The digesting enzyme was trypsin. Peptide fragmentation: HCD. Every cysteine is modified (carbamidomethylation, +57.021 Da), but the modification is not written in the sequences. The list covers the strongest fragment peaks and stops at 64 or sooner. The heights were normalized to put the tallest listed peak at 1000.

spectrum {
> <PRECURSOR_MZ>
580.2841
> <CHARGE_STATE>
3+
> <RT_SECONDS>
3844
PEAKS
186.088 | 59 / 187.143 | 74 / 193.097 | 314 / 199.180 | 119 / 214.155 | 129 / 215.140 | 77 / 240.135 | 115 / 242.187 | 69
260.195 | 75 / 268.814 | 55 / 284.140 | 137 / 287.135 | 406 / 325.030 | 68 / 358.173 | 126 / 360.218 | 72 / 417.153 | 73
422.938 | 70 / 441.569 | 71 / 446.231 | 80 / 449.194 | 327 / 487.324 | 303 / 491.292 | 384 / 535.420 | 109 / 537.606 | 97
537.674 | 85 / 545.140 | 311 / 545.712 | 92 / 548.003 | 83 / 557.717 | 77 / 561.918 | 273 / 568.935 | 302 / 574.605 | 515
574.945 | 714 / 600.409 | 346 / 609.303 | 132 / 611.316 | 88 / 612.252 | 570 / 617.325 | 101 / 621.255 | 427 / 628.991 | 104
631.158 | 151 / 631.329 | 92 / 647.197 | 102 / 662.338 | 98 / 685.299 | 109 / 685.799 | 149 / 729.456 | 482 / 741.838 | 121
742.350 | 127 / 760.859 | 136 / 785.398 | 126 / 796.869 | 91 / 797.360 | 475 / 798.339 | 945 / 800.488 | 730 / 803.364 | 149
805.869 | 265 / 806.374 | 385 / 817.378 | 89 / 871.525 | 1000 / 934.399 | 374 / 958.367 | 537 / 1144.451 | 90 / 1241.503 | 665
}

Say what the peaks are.
449.194: y3 +CNR, 612.252: y4 +Y, 798.339: y5 +W, 958.367: y6 +C, 1144.451: y7 +W, 1241.503: y8 +P, 621.255: y8++, 685.299: y9++ +K, 741.838: y10++ +L, 805.869: y11++ +Q, 797.360: y11-NH3++, 240.135: b2-NH3, 574.605: precursor-NH3+++, 685.799: y9++ iso1, 806.374: y11++ iso1

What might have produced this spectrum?
KQLKPWCWYCNR
Certainty: very strong
Alternatives: -

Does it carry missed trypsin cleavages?
1 in total, after K1.

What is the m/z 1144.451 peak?
The annotation at m/z 1144.451 is y7, which stands for the last 7 residues (WCWYCNR), charge 1+.

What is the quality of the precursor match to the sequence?
Expected m/z 580.2817; deviation +4.2 ppm.

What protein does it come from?
BUB3-interacting and GLEBS motif-containing protein ZNF207 (ZNF207, O43670), residues 7 to 18.